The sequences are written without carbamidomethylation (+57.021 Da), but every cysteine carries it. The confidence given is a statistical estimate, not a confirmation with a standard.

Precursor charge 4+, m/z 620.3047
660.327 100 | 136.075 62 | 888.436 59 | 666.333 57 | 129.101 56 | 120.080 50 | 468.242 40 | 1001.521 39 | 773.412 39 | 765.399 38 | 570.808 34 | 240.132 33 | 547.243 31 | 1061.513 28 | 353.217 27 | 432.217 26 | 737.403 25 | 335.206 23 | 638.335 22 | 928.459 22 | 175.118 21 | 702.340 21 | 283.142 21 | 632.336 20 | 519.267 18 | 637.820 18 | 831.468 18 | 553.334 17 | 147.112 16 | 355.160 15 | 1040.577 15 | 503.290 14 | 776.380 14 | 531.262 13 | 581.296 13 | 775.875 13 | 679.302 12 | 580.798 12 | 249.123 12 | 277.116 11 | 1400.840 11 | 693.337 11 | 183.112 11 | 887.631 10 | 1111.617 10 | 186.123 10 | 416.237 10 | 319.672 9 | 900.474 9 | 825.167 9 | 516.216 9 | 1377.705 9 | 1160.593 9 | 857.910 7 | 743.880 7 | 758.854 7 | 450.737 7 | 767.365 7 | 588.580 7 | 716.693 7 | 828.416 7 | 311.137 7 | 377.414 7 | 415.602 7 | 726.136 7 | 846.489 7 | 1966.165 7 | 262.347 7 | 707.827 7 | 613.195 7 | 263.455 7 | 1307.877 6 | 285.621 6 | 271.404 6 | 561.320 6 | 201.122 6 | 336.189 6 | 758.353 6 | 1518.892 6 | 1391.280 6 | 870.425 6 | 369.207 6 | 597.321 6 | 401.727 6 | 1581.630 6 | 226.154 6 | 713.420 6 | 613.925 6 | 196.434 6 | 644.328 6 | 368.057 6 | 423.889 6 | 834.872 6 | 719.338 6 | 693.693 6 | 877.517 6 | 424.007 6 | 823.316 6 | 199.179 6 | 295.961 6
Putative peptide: SRGFAFVYFENVDDAKEAKER [confident]
Molecular formula: C111H164N30O35
Calculated monoisotopic mass: 2477.1975 Da
Share of listed intensity explained: 36%
Bond coverage: 12 of 20
Source protein: Transformer-2 protein homolog beta (TRA2B, P62995)
Protein positions: 158-178
Ions assigned: imm F 120.080; imm Y 136.075; y_1 175.118; y_7^2 416.237; y_4 503.290; b_5 519.267; y_9^2 531.262; y_10^2 580.798; y_10^2 isotope 581.296; y_5 632.336; y_11^2 637.820; a_6 638.335; b_6 666.333; y_12-H2O^2 693.337; y_12^2 702.340; a_7 737.403; b_13-NH3^2 758.353; b_13-NH3^2 isotope 758.854; b_7 765.399; y_13-NH3^2 767.365; y_13^2 775.875; y_13^2 isotope 776.380; y_7 831.468; a_8 900.474; b_8 928.459; y_9 1061.513; y_10 1160.593

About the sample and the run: The sample is from Homo sapiens. Recorded for this sample: clinical group: histologically normal; time: fetal; material: heart; extract: basic reversed-phase peptide fractionation; method: basic reversed-phase fractionation, LTQ Orbitrap Elite; fraction: 29. Proteins were cut into peptides with trypsin. The data were collected using HCD fragmentation.